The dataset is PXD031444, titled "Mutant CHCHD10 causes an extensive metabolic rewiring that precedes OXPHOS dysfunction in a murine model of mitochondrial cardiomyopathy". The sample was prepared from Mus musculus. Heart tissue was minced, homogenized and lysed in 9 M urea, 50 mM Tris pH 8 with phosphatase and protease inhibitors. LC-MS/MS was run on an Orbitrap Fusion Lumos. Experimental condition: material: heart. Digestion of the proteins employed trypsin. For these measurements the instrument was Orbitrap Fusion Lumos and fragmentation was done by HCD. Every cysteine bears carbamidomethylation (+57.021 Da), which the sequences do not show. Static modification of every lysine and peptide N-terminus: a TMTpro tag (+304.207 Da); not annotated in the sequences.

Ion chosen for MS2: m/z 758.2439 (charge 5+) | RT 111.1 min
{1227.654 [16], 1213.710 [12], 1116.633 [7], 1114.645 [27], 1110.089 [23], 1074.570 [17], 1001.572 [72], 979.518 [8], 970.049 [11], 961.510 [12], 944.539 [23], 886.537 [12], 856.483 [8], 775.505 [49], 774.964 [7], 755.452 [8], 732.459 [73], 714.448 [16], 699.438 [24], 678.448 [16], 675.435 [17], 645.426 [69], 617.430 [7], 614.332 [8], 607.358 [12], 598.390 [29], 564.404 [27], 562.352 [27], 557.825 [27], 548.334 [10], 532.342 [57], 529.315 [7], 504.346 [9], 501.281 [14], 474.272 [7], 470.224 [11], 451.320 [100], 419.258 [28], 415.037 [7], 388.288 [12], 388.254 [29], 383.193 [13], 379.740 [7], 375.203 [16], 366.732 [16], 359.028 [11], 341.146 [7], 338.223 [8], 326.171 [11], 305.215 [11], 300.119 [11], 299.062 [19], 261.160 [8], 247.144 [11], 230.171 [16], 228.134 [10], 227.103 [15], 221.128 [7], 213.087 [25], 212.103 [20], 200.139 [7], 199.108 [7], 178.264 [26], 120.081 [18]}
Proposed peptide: NLISPDLGVVFLNVPENLKDPEPNIK, 99%
Molecular formula: C155[13C]21H287N35[15N]6O49
Calculated mass: 3786.1753 Da
Precursor mass error: +2.1 ppm
Matched intensity: 68%
Taxon: Mus musculus
Assignments: y1 (451.320), b4 (732.459), y12++ (1001.572), b3 (645.426), b2 (532.342), y4 (775.505), y4++ (388.254), b1 (419.258), y2 (564.404), b8 (1114.645), int PD (213.087), b6 (944.539), int PN (212.103), F immonium (120.081), b4-H2O (714.448), y3 (678.448), int FLN (375.203), int PE (227.103), int PDLG (383.193), b9 (1213.710), y5-H2O (886.537), tag ion (305.215), int SPD (300.119), int VF (247.144), int PDL (326.171), int LN (228.134), int KD (548.334), a2 (504.346), int FL (261.160), y4-NH3++ (379.740), int LN-CO (200.139), a3 (617.430), int VFLN (474.272), y7 (1116.633), y8++ (774.964), int PE-CO (199.108), int PEN (341.146)